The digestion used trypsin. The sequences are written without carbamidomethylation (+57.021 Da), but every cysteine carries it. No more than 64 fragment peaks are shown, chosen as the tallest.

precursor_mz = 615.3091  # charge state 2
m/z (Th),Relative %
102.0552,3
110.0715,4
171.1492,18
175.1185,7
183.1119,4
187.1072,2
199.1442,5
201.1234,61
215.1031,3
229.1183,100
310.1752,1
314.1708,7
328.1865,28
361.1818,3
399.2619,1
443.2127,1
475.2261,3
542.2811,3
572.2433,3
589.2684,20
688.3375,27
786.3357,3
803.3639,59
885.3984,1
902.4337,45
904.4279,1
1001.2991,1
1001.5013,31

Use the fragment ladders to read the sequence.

The neutral mass calculated from the precursor m/z 615.3091 and charge 2+ is 1228.604 Da.

y series read C-terminus first; origin at water plus a proton (19.018):
y1 175.1185: +156.1007 = R
y? 361.1818: +186.0633 = a gap that may be W, or A + D, or E + G (this step gives no order)
y? 475.2261: +114.0443 = N
y? 589.2684: +114.0423 = N
y? 688.3375: +99.0691 = V
y? 803.3639: +115.0264 = D
y? 902.4337: +99.0698 = V
y? 1001.5013: +99.0676 = V
Delta mass, final y ion to intact peptide (MH+): 228.11 = a gap that may be D + L/I, or E + V, or M + P (this step gives no order)

Reading the b ions from the N-terminus, with a proton (1.007) as the start:
b2 229.1183: +228.1110 = a gap that may be D + L/I, or E + V, or M + P (this step gives no order)
b3 328.1865: +99.0682 = V
b5 542.2811: +214.0946 = a gap that may be D + V (this step gives no order)

Reading, N- to C-terminus: [228.1110 Da]VVDVNN[186.0633 Da]R (unresolved stretches are given as masses).

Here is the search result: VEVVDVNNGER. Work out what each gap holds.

- VE: calculated 228.111, observed 228.1110
- GE: calculated 186.064, observed 186.0633
The peptide's calculated mass is 1228.605 Da.

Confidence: very strong
Peak assignments: 102.0552 (imm. E), 171.1492 (internal VV-CO), 175.1185 (y1), 187.1072 (internal VD-CO), 199.1442 (internal VV), 201.1234 (a2), 215.1031 (internal VD), 229.1183 (b2), 310.1752 (b3-H2O), 314.1708 (internal VVD), 328.1865 (b3), 361.1818 (y3), 443.2127 (internal EVVD), 475.2261 (y4), 542.2811 (b5), 572.2433 (y5-NH3), 589.2684 (y5), 688.3375 (y6), 786.3357 (y7-NH3), 803.3639 (y7), 885.3984 (y8-NH3), 902.4337 (y8), 1001.5013 (y9)